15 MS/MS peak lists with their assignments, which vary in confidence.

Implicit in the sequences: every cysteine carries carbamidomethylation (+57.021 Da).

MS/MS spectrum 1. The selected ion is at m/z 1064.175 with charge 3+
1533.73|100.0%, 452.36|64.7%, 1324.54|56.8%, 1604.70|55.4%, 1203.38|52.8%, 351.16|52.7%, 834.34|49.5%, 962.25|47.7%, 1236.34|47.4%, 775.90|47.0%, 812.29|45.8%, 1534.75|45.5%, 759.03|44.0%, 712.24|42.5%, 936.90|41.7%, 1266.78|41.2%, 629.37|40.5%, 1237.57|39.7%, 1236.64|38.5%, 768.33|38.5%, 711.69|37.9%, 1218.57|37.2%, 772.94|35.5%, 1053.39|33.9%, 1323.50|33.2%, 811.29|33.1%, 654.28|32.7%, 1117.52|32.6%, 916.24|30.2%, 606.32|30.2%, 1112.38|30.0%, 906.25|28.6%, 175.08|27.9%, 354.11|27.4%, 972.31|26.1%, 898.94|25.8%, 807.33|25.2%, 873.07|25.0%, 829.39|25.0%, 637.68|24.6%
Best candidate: NKEPANTSSSTTPVATAPISTATENQENSSR
Confidence in the match: 90%
Alternatives: n/a
Assignments: 175.08: y_1 | 354.11: b_3-H2O | 654.28: b_6 | 829.39: b_17++ | 834.34: y_7 | 1117.52: b_11 | 1218.57: b_12 or y_24++ | 1236.34: b_25++ or y_11 | 1323.50: y_12 | 1533.73: y_14 | 1534.75: y_14 13C | 1604.70: y_15

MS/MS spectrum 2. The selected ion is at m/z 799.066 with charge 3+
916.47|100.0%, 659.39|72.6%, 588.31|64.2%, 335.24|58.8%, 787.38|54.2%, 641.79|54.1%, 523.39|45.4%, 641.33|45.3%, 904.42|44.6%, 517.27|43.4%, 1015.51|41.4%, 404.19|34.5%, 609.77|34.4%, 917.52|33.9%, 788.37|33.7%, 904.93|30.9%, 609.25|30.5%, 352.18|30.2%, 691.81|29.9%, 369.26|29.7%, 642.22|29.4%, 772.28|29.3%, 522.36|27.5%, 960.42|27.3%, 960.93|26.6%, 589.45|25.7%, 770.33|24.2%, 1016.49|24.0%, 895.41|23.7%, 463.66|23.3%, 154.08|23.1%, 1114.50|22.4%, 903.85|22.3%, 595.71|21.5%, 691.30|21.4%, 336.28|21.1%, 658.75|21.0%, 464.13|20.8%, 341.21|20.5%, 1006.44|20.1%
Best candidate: M[Oxidation]DNVIGLEIIEVVEQAAIASAR and a calcium ion in place of two protons (+37.947 Da), position not fixed by the fragments
Confidence in the match: 40%
Alternatives: n/a
Assignments: 404.19: y_4 | 463.66: b_8++ | 517.27: y_5 | 588.31: y_6 | 589.45: y_6 13C | 641.79: b_11++ | 659.39: y_7 | 691.30: b_12++ | 770.33: y_8-NH3 | 787.38: y_8 | 788.37: y_8 13C | 903.85: y_17++ | 916.47: y_9 | 917.52: y_9 13C | 960.42: y_18++ | 1015.51: y_10 | 1016.49: y_10 13C | 1114.50: y_11

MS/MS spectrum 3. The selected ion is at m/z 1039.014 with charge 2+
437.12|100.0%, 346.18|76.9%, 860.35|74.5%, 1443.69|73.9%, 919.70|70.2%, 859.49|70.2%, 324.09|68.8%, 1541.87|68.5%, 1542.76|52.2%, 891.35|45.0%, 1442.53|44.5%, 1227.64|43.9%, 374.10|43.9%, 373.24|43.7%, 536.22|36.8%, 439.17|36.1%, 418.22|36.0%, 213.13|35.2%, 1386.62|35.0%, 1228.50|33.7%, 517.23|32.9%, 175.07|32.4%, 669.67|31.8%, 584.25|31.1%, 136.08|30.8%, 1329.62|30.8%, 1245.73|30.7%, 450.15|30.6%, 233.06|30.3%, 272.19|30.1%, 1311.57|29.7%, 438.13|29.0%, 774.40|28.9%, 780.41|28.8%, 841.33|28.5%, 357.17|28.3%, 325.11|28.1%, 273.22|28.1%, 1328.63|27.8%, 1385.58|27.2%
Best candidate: YCLVVGGTGPVDEWGIAGAR
Confidence in the match: 99%
Alternatives: n/a
Assignments: 175.07: y_1 | 324.09: b_2 | 357.17: y_4-NH3 | 374.10: y_4 | 437.12: b_3 | 438.13: b_3 13C | 536.22: b_4 | 841.33: y_8-H2O | 859.49: y_8 | 1227.64: y_12 | 1228.50: y_12 13C | 1311.57: y_13-NH3 | 1328.63: y_13 | 1329.62: b_13-H2O | 1385.58: y_14 | 1442.53: y_15 | 1541.87: y_16 | 1542.76: y_16 13C

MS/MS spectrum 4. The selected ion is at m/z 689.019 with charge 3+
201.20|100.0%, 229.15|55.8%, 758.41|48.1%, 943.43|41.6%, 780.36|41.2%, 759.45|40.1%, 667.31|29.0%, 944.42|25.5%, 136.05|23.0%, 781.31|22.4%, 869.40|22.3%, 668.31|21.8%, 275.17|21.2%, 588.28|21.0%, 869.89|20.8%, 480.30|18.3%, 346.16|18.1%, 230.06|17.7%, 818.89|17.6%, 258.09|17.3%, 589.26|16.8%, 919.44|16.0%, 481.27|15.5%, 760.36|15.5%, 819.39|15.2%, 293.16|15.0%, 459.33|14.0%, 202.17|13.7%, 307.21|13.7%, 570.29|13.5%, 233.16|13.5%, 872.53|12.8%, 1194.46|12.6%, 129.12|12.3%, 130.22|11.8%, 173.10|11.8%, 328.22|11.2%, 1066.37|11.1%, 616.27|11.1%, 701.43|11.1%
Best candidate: DIVTGATADAEQIGIELAQK plus a sodium ion in place of a proton (+21.982 Da), site not determined
Confidence in the match: 90%
Alternatives: n/a
Assignments: 129.12: y_1-H2O | 201.20: a_2 | 229.15: b_2 | 258.09: y_2-NH3 | 275.17: y_2 | 328.22: b_3 or y_3-H2O | 346.16: y_3 | 459.33: y_4 | 570.29: y_5-H2O | 588.28: y_5 | 701.43: y_6 | 758.41: y_7 | 818.89: y_16++ | 869.40: y_17++ | 919.44: y_18++ | 1066.37: b_11 | 1194.46: b_12

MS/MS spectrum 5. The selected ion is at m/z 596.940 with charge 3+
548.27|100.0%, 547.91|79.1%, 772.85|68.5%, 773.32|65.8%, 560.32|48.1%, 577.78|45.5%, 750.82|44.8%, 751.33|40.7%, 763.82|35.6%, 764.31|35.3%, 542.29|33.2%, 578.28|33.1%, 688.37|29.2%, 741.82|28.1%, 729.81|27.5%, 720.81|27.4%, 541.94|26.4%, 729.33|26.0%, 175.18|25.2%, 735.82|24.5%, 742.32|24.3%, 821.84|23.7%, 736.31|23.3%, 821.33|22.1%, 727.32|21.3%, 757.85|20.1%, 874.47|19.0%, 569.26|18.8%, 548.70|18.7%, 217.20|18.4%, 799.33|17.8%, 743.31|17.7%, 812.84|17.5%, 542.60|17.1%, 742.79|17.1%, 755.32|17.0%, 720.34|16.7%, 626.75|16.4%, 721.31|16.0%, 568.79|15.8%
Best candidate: FPSTSDLESVQGSIQR with a calcium ion in place of two protons (+37.947 Da); the site is not settled
Confidence in the match: 40%
Alternatives: n/a
Assignments: 175.18: y_1 | 217.20: a_2 or b_4++ | 542.29: b_10-H2O++ or y_5-H2O | 560.32: y_5 | 688.37: y_6 | 729.81: y_13++ | 772.85: y_14++ | 821.84: y_15++ | 874.47: y_8

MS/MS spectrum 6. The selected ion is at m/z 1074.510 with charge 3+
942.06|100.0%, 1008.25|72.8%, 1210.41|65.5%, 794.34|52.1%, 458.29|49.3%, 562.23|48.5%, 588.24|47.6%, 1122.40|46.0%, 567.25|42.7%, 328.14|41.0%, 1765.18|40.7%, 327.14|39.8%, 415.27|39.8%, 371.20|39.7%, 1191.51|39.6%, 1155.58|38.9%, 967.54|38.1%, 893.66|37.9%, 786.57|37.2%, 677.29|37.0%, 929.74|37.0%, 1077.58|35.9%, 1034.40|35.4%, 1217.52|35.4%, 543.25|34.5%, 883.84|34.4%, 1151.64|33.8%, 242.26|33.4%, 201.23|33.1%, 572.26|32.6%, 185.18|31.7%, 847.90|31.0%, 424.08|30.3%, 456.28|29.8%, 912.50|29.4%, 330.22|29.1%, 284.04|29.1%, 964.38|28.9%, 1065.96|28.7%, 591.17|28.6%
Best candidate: VTFAEVSPSDVYDPTDTPENSGNTLKPPDK as its M+1 isotope
Confidence in the match: 60%
Alternatives: n/a
Assignments: 201.23: b_2 | 330.22: b_3-H2O | 456.28: y_4 | 572.26: y_16+++ | 912.50: y_8

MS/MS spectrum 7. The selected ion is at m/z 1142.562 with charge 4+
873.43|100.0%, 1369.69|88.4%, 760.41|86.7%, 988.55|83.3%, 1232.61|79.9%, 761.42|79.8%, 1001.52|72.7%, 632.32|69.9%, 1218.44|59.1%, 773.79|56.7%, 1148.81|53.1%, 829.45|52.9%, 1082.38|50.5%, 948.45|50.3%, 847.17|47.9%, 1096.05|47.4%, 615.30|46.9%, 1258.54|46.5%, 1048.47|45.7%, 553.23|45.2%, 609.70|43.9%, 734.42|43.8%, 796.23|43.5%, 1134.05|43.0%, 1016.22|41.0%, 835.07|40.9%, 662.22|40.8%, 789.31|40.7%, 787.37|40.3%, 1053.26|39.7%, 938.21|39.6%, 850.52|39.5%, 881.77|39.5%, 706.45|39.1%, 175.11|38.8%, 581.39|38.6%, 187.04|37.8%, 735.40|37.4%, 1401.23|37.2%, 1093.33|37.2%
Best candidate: AKLELLEEQVDSM[Oxidation]VSPEIHDSLQQQSQQQETQIQQLESR as its M+1 isotope
Confidence in the match: 55%
Alternatives: n/a
Assignments: 175.11: y_1 | 632.32: y_5 | 760.41: y_6 | 847.17: y_21+++ | 873.43: y_7 | 1001.52: y_8

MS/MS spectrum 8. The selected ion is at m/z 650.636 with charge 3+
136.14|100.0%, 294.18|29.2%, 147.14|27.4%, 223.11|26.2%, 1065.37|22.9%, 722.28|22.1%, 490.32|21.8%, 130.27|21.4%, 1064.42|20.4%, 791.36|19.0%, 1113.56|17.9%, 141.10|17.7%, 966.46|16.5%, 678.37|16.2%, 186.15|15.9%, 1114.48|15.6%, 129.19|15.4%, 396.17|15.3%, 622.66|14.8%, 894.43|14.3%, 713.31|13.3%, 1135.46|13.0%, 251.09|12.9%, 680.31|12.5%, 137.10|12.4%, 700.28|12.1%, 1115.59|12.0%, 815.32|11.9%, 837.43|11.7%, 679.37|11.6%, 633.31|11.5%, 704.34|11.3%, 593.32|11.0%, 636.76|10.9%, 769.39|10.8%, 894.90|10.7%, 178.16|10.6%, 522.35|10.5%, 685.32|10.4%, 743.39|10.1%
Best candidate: YSYLNNTGEAHSTPVFK + a sodium ion in place of a proton (+21.982 Da) (site open)
Confidence in the match: 90%
Alternatives: n/a
Assignments: 129.19: y_1-H2O | 136.14: Y immonium | 147.14: y_1 | 223.11: a_2 | 251.09: b_2 | 294.18: y_2 | 396.17: b_3-H2O | 490.32: y_4 | 636.76: b_11++ | 678.37: y_6 | 680.31: b_12++ | 722.28: b_13-NH3++ or b_13-H2O++ | 815.32: y_7 | 1064.42: b_9 | 1135.46: b_10

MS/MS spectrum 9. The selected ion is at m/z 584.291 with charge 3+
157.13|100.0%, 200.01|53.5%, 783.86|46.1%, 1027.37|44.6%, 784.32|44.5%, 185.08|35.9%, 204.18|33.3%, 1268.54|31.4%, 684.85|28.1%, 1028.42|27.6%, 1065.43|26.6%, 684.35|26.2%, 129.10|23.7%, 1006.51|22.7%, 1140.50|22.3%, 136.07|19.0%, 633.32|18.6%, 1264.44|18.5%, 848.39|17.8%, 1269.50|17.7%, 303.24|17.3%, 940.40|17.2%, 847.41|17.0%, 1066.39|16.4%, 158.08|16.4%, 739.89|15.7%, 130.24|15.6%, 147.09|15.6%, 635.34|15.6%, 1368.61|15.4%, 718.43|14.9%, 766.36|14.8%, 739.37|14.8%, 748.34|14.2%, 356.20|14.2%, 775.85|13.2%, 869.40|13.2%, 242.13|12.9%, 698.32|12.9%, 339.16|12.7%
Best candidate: AIAQVGAISAGNDEEVGK with a sodium ion in place of a proton (+21.982 Da) (unlocalised)
Confidence in the match: 90%
Alternatives: n/a
Assignments: 129.10: y_1-H2O | 147.09: y_1 | 157.13: a_2 | 185.08: b_2 | 204.18: y_2 | 242.13: b_5++ | 303.24: y_3 | 356.20: a_4 | 684.35: y_14++ | 698.32: y_6 | 739.37: y_15-H2O++ | 748.34: y_15++ | 783.86: y_16++ | 869.40: y_8 | 940.40: y_9 | 1027.37: y_10 | 1028.42: y_10 13C | 1140.50: y_11 | 1268.54: y_13 | 1269.50: y_13 13C

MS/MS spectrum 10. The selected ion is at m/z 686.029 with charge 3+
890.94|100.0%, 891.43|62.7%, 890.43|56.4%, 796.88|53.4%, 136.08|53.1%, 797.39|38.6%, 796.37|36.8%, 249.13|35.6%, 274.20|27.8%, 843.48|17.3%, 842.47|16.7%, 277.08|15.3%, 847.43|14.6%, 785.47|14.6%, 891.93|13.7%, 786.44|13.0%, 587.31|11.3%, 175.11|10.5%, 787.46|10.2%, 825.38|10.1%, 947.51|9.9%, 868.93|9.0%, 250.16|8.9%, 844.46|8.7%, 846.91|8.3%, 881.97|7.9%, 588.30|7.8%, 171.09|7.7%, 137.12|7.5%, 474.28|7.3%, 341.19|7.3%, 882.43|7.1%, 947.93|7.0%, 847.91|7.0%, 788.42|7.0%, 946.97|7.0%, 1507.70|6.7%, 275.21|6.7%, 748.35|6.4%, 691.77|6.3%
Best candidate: YLSTPLFQELGPTLAEVR with a sodium ion in place of a proton (+21.982 Da) (unlocalised)
Confidence in the match: 90%
Alternatives: n/a
Assignments: 136.08: Y immonium | 175.11: y_1 | 249.13: a_2 | 274.20: y_2 | 277.08: b_2 | 474.28: y_4 | 587.31: y_5 | 691.77: y_12++ | 748.35: y_13++ | 785.47: y_7 | 796.88: y_14++ | 825.38: y_8-NH3 | 842.47: y_8 | 847.43: y_15++ | 890.94: y_16++ | 947.51: y_17++

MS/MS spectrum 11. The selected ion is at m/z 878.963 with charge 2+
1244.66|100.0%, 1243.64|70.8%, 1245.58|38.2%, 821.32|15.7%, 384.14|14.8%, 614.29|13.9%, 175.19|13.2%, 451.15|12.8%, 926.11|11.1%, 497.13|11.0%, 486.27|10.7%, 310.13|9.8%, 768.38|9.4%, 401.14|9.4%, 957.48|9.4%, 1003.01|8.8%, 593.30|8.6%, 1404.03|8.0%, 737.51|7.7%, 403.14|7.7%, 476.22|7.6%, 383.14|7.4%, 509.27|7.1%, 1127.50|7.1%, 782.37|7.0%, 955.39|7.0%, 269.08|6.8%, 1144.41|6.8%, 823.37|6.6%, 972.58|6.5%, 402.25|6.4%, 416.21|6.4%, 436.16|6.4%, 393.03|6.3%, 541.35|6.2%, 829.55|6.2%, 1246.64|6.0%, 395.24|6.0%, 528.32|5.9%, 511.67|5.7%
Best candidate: NGGN[Deamidated]GIPSSGVIQVSTIR
Confidence in the match: 45%
Alternatives: N[Deamidated]GGNGIPSSGVIQVSTIR [40%]
The site of the modification is ambiguous.
Assignments (best match): 175.19: y_1 | 383.14: b_5-H2O | 384.14: b_5-NH3 | 401.14: b_5 | 476.22: y_4 | 486.27: a_6 | 497.13: b_6-NH3 | 593.30: b_7-H2O | 768.38: b_9-NH3 | 955.39: y_9-NH3 | 972.58: y_9 | 1243.64: y_12

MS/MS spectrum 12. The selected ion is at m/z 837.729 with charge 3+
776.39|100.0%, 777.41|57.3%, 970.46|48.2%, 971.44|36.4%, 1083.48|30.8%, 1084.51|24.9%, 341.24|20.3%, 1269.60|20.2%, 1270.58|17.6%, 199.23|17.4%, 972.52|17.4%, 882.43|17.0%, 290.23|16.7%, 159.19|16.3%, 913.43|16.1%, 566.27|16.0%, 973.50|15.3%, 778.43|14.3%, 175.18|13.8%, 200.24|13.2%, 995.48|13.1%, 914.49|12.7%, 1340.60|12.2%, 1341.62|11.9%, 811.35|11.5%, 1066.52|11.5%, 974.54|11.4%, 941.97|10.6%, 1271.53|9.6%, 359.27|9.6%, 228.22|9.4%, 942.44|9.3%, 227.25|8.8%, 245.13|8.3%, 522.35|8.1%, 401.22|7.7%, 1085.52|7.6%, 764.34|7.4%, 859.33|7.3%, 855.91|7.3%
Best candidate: VGPM[Oxidation]NN[Deamidated]GDGLAQAWLGHPIFEDR
Confidence in the match: 55%
Alternatives: VGPM[Oxidation]N[Deamidated]NGDGLAQAWLGHPIFEDR [10%]; VGPM[Oxidation]NNGDGLAQ[Deamidated]AWLGHPIFEDR [10%]
The site of the modification is ambiguous.
Assignments (best match): 159.19: W immonium | 175.18: y_1 | 290.23: y_2 | 401.22: b_4 | 522.35: b_11++ | 566.27: y_4 | 776.39: y_6 | 777.41: y_6 13C | 855.91: y_15++ | 859.33: b_9 | 913.43: y_7 | 970.46: y_8 | 971.44: y_8 13C | 1066.52: y_9-NH3 | 1083.48: y_9 | 1084.51: y_9 13C | 1269.60: y_10 | 1270.58: y_10 13C | 1340.60: y_11 | 1341.62: y_11 13C

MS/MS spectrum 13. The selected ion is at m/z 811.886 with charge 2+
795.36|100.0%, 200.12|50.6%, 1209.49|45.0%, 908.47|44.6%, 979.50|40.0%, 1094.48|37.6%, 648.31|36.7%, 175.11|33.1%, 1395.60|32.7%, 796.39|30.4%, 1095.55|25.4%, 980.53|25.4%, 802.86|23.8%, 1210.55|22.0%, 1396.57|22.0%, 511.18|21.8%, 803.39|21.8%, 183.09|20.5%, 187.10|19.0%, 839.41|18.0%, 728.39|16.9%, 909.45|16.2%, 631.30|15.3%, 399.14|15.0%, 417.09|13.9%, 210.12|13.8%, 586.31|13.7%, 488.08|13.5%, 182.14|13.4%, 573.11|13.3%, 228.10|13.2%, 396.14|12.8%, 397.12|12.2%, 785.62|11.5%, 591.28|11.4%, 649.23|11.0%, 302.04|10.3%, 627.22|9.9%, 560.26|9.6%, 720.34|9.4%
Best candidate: QVGEN[Deamidated]DAIFGTVTDR
Confidence in the match: 90%
Alternatives: n/a
Assignments: 175.11: y_1 | 200.12: a_2 | 210.12: b_2-H2O | 228.10: b_2 | 396.14: b_4-H2O | 511.18: b_5-H2O | 591.28: y_5 | 627.22: b_6-NH3 | 631.30: y_6-NH3 | 648.31: y_6 | 649.23: y_6 13C | 795.36: y_7 | 796.39: y_7 13C | 802.86: p-H2O++ | 908.47: y_8 | 909.45: y_8 13C | 979.50: y_9 | 980.53: y_9 13C | 1094.48: y_10 | 1095.55: y_10 13C | 1209.49: y_11 | 1210.55: y_11 13C | 1395.60: y_13 | 1396.57: y_13 13C

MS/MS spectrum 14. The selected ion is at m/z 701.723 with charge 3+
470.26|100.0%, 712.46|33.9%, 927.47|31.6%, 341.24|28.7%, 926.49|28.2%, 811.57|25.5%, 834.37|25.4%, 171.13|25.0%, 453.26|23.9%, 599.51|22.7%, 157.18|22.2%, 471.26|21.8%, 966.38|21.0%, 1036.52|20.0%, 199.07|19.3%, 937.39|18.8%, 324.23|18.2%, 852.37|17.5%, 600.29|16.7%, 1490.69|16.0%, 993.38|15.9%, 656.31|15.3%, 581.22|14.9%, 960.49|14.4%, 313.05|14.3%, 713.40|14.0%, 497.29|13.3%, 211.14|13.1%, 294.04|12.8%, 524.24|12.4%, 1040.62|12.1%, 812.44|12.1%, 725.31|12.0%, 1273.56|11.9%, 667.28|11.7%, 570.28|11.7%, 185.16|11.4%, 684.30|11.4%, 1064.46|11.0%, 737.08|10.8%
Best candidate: ALDSGAVESLVIDVIEPLIK plus a sodium ion in place of a proton (+21.982 Da), site not determined
Confidence in the match: 40%
Alternatives: n/a
Assignments: 157.18: a_2 | 185.16: b_2 | 453.26: y_4-NH3 | 470.26: y_4 | 471.26: y_4 13C | 497.29: b_6-H2O | 570.28: y_10++ | 599.51: y_5 | 712.46: y_6 | 713.40: y_6 13C | 811.57: y_7 | 812.44: y_7 13C | 834.37: b_9-H2O | 852.37: b_9 | 926.49: y_8 | 960.49: y_18++ | 1064.46: b_11

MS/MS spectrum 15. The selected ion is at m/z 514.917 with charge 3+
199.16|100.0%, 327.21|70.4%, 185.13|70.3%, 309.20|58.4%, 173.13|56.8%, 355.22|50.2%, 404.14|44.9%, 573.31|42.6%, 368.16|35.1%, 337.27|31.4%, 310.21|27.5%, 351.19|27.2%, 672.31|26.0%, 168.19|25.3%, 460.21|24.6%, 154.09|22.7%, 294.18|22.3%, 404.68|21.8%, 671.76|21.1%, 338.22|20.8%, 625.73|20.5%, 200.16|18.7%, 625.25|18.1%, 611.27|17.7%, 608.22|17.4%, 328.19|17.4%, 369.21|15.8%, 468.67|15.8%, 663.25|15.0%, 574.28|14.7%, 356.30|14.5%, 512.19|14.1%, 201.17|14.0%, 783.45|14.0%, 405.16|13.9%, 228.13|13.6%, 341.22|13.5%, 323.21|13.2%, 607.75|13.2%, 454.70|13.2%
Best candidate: none found

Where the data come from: Derived from Trichodesmium erythraeum IMS101. The sample: strain: IMS101. The protease here was trypsin. Instrument: Orbitrap Fusion. Fragment masses are of low resolution, good to about 0.5 m/z.